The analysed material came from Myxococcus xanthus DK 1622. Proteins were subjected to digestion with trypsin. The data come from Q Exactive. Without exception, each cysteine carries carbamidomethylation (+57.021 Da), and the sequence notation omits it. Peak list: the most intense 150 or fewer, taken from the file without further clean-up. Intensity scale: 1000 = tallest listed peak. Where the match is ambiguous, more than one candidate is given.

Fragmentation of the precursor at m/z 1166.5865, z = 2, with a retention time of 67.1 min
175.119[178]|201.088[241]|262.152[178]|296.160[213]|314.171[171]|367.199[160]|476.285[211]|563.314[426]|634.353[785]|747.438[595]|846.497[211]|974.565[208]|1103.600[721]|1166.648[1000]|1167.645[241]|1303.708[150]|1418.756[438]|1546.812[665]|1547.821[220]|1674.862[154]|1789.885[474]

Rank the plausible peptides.
EALASADQGADTVEQVIASTLSR
Confidence: 0.99

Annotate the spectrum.
y1 = 175.12 | b2 = 201.09 | y2 = 262.15 | b3-H2O = 296.16 | b3 = 314.17 | b4-H2O = 367.20 | y4 = 476.29 | y5 = 563.31 | y6 = 634.35 | y7 = 747.44 | y8 = 846.50 | y9 = 974.57 | y10 = 1103.60 | y12 = 1303.71 | y13 = 1418.76 | y15 = 1546.81 | y15+i = 1547.82 | y16 = 1674.86 | y17 = 1789.89

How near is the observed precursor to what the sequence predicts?
Calc. m/z 1166.5850, error +1.3 ppm.